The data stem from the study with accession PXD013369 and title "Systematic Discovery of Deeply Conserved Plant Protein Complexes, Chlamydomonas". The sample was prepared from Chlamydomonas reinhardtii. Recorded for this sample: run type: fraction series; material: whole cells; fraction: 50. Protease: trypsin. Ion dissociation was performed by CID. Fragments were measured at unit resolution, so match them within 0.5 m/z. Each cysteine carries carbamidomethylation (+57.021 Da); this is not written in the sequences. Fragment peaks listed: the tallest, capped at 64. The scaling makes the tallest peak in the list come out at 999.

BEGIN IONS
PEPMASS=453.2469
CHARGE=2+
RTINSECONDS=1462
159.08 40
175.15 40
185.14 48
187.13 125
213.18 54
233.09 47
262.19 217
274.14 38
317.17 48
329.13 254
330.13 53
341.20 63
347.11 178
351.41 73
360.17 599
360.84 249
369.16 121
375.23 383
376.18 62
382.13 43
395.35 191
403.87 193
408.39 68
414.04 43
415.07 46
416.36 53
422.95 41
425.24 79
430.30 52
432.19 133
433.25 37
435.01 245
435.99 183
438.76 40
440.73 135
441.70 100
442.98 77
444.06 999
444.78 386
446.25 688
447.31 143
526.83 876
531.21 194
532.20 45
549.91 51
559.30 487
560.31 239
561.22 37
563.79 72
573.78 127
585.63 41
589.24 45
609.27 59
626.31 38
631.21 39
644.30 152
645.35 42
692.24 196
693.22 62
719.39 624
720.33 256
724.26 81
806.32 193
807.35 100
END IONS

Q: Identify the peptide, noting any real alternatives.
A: VSCLALSR, probability 0.99

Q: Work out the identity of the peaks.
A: 175.15 y1 +R, 262.19 y2 +S, 375.23 y3 +L, 446.25 y4 +A, 559.30 y5 +L, 719.39 y6 +C, 360.17 y6++, 806.32 y7 +S, 403.87 y7++, 187.13 b2 +VS, 347.11 b3 +C, 531.21 b5 +LA, 644.30 b6 +L, 329.13 b3-H2O, 626.31 b6-H2O, 159.08 a2, 432.19 a4, 444.06 prec-H2O++, 376.18 y3 isotope, 447.31 y4 isotope, 532.20 b5 isotope, 560.31 y5 isotope, 645.35 b6 isotope, 720.33 y6 isotope, 807.35 y7 isotope

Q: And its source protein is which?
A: Cilia- and flagella-associated protein 52 (CFAP52, A8ILK1), residues 59 to 66 (not unique: other genes encoding it, 1).

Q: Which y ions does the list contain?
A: y1, y2, y3, y4, y5, y6 and y7.

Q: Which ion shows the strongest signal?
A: The signal at m/z 444.06 is annotated prec-H2O++: the whole peptide after loss of water.

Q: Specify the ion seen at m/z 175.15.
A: m/z 175.15 represents y1, namely the last residue (R), charge 1+.